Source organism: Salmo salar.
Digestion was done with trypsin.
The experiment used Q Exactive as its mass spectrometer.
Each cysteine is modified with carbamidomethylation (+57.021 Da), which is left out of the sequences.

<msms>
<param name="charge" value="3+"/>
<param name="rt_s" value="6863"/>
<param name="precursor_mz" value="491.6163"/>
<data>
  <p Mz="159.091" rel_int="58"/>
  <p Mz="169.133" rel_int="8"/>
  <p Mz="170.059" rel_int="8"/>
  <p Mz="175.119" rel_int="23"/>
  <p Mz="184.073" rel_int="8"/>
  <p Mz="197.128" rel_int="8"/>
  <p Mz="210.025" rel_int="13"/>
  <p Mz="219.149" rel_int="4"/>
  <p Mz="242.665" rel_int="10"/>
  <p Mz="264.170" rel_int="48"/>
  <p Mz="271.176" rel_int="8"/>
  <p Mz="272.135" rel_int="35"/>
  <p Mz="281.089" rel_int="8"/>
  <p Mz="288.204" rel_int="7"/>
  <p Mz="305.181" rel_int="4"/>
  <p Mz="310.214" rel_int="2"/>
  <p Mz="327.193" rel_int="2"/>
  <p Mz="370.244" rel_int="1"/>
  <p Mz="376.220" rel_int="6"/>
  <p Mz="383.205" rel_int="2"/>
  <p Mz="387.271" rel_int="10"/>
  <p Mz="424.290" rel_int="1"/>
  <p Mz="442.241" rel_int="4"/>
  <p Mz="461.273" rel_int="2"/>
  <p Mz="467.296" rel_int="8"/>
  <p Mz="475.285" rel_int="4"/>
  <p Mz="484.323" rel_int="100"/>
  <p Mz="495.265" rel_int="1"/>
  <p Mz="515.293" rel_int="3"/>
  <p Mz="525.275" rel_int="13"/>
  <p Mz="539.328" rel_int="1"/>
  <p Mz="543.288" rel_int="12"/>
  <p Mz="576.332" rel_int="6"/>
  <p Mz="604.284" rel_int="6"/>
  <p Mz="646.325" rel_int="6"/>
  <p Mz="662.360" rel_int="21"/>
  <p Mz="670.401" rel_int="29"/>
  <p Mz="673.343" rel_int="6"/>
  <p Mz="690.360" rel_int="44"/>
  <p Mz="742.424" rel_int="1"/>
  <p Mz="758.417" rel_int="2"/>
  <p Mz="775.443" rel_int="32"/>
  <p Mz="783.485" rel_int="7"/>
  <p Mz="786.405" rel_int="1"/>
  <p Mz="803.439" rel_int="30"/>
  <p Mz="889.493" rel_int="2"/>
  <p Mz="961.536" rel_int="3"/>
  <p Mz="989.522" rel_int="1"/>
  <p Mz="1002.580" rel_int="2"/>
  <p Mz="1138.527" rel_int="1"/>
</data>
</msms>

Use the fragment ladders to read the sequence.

Neutral mass 1471.827 Da (precursor m/z 491.6163, 3+).

y ladder (C-terminus first), start = water + proton (19.018):
y1 175.119: +156.101 = R
y2 288.204: +113.085 = L/I
y3 387.271: +99.067 = V
y4 484.323: +97.052 = P
y5 670.401: +186.078 = W
y6 783.485: +113.084 = L/I
From the final y ion to the whole peptide (MH+): 689.35 = residues left unassigned

b series from the N-terminal end, starting value H+ (1.007):
b2 272.135: +271.128 = a gap that fits D + R (order open)
b4 442.241: +170.106 = a gap that fits A + V, or G + L/I (order open)
b5 543.288: +101.047 = T
b6 690.360: +147.072 = F
b7 803.439: +113.079 = L/I
b8 989.522: +186.083 = W

The steps fix {271.128}{170.106}TFLWPVLR, where a mass stands for residues that they leave open. Mass does not tell L from I, so L stands for either.

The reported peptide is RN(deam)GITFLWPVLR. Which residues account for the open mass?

- RN(deam): calculated 271.128, observed 271.128
- GI: calculated 170.106, observed 170.106
Whole peptide: calculated 1471.830 Da, measured 1471.827.

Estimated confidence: 98%
Annotation: y1 +R = 175.119, y2 +L = 288.204, y3 +V = 387.271, y4 +P = 484.323, y4++ = 242.665, y5 +W = 670.401, y6 +L = 783.485, b2 +RN(deam) = 272.135, b4 +GI = 442.241, b5 +T = 543.288, b6 +F = 690.360, b7 +L = 803.439, b8 +W = 989.522, b8++ = 495.265, y2-NH3 = 271.176, y3-NH3 = 370.244, y4-NH3 = 467.296, y5-NH3++ = 327.193, b5-H2O = 525.275, a5 = 515.293, a6 = 662.360, a7 = 775.443, int(PV-CO) = 169.133, int(PV) = 197.128, int(PVL) = 310.214, int(WPV) = 383.205, W immonium = 159.091